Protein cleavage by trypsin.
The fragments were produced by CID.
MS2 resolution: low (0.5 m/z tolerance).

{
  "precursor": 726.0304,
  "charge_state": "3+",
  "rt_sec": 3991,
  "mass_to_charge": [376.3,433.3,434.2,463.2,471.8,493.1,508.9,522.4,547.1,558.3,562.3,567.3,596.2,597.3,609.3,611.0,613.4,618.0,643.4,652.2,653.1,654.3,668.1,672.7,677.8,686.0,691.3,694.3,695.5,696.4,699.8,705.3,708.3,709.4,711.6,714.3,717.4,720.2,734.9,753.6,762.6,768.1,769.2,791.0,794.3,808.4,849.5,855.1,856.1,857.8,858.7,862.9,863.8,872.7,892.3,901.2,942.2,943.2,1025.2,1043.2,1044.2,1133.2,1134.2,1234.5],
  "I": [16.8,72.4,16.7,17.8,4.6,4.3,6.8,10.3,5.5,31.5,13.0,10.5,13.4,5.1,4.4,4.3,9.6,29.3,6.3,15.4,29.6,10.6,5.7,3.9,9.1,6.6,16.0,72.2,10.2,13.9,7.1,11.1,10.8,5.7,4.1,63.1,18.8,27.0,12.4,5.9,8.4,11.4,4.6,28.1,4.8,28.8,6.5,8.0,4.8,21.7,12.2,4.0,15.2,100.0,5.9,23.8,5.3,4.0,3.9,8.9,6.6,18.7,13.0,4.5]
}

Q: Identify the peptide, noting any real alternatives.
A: [TMT6plex]-SSNDSLNSVTSSDGYGK[TMT6plex]
P(correct): 0.99

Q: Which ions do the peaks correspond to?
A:
872.7,b15++
433.3,y2
558.3,b9-H2O++
618.0,b10++
791.0,b14++
901.2,b16++
376.3,y1
434.2,y2 isotope
652.2,b11-H2O++
596.2,y3
768.1,y5
705.3,b12++
567.3,b9++
522.4,y8++
1043.2,y8
762.6,b13++
1044.2,y8 isotope
597.3,y3 isotope
769.2,y5 isotope
471.8,y7++
1234.5,b10